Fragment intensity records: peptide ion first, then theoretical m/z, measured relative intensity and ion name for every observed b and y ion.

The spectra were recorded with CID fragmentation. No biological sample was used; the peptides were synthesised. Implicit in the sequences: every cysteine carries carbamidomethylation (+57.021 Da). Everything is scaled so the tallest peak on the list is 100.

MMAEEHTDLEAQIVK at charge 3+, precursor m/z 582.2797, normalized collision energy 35
<peaks>
(263.088,5) "b2",
(334.125,1) "b3",
(473.176,1) "b8++",
(529.718,1) "b9++",
(558.361,3) "y5",
(641.836,4) "y11++",
(687.404,2) "y6",
(693.787,2) "b12++",
(706.357,4) "y12++",
(741.875,100) "y13++",
(750.329,1) "b13++",
(799.863,1) "b14++",
(800.488,2) "y7",
(807.396,40) "y14++"
</peaks>

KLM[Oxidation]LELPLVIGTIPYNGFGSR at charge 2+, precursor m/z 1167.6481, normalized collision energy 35
<peaks>
(502.306,1) "b4",
(523.262,4) "y5",
(631.348,5) "b5",
(637.305,3) "y6",
(662.899,1) "b12++",
(744.432,24) "b6",
(800.369,1) "y7",
(897.421,88) "y8",
(954.569,5) "b8",
(1010.505,11) "y9",
(1037.076,1) "b19++",
(1053.638,23) "b9",
(1103.601,15) "y20++",
(1111.553,9) "y10",
(1223.743,4) "b11",
(1281.659,43) "y12",
(1324.791,5) "b12",
(1380.727,12) "y13",
(1437.875,34) "b13",
(1493.811,3) "y14",
(1590.864,100) "y15",
(1703.948,20) "y16",
(1832.990,5) "y17",
(1946.075,3) "y18"
</peaks>

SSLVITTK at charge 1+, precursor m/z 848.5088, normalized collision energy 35
<peaks>
(248.160,6) "y2",
(288.155,23) "b3",
(349.208,99) "y3",
(387.224,74) "b4",
(462.292,100) "y4",
(500.308,39) "b5",
(561.361,35) "y5",
(601.356,26) "b6",
(674.445,22) "y6",
(702.403,12) "b7",
(761.477,3) "y7"
</peaks>

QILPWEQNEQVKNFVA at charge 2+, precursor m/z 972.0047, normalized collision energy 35
<peaks>
(355.234,13) "b3",
(578.330,30) "y5",
(588.804,6) "y10++",
(638.366,4) "b5",
(677.398,9) "y6",
(767.409,9) "b6",
(794.891,100) "y13++",
(804.412,4) "b13++",
(805.457,11) "y7",
(851.433,62) "y14++",
(877.947,26) "b14++",
(895.467,11) "b7",
(907.975,2) "y15++",
(927.481,68) "b15++",
(934.499,6) "y8",
(1048.542,6) "y9",
(1138.553,6) "b9",
(1176.601,9) "y10",
(1266.611,9) "b10",
(1305.643,11) "y11",
(1365.680,34) "b11",
(1493.775,6) "b12",
(1588.775,53) "y13",
(1701.859,4) "y14"
</peaks>

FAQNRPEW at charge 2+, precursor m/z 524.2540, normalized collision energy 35
<peaks>
(205.097,74) "y1",
(219.113,26) "b2",
(294.150,2) "y4++",
(334.140,12) "y2",
(347.171,12) "b3",
(351.172,5) "y5++",
(357.688,7) "b6++",
(415.201,62) "y6++",
(422.209,57) "b7++",
(431.193,90) "y3",
(450.720,31) "y7++",
(461.214,17) "b4",
(587.294,17) "y4",
(617.315,55) "b5",
(701.337,45) "y5",
(714.368,7) "b6",
(829.395,60) "y6",
(843.411,100) "b7",
(900.432,7) "y7"
</peaks>

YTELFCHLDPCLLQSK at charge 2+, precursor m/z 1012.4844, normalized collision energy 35
<peaks>
(362.203,2) "y3",
(394.161,2) "b3",
(475.287,5) "y4",
(507.245,1) "b4",
(588.372,2) "y5",
(685.831,3) "y11++",
(748.402,1) "y6",
(759.366,4) "y12++",
(775.344,4) "b12++",
(814.344,2) "b6",
(815.908,5) "y13++",
(845.455,100) "y7",
(880.429,6) "y14++",
(895.916,3) "b14++",
(930.953,2) "y15++",
(939.432,3) "b15++",
(951.403,8) "b7",
(960.482,17) "y8",
(1064.487,15) "b8",
(1073.566,9) "y9",
(1179.514,75) "b9",
(1210.625,12) "y10",
(1370.656,9) "y11",
(1436.597,1) "b11",
(1517.724,4) "y12",
(1549.681,5) "b12",
(1662.766,5) "b13",
(1790.824,3) "b14"
</peaks>

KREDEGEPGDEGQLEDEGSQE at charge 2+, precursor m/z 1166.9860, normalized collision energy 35
<peaks>
(414.246,1) "b3",
(420.173,1) "y4",
(529.273,20) "b4",
(549.215,7) "y5",
(658.315,9) "b5",
(664.242,5) "y6",
(714.305,1) "b13++",
(715.337,8) "b6",
(770.847,1) "b14++",
(793.285,3) "y7",
(835.369,2) "b15++",
(844.380,100) "b7",
(892.882,7) "b16++",
(906.369,6) "y8",
(941.432,12) "b8",
(957.403,24) "b17++",
(985.914,5) "b18++",
(998.454,6) "b9",
(1029.430,13) "b19++",
(1034.427,2) "y9",
(1091.449,9) "y10",
(1093.459,32) "b20++",
(1102.939,7) "y20++",
(1113.481,73) "b10",
(1220.491,21) "y11",
(1242.523,22) "b11",
(1299.545,6) "b12",
(1392.540,1) "y13",
(1427.603,13) "b13",
(1489.593,73) "y14",
(1540.687,12) "b14",
(1618.635,1) "y15",
(1669.730,15) "b15",
(1675.657,5) "y16",
(1784.757,22) "b16",
(1804.699,7) "y17",
(1913.800,2) "b17"
</peaks>

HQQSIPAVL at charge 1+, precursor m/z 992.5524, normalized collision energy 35
<peaks>
(394.183,9) "b3",
(399.260,9) "y4",
(481.215,7) "b4",
(512.344,1) "y5",
(594.299,100) "b5",
(691.352,1) "b6",
(727.435,7) "y7",
(762.389,13) "b7",
(855.493,5) "y8",
(861.458,83) "b8"
</peaks>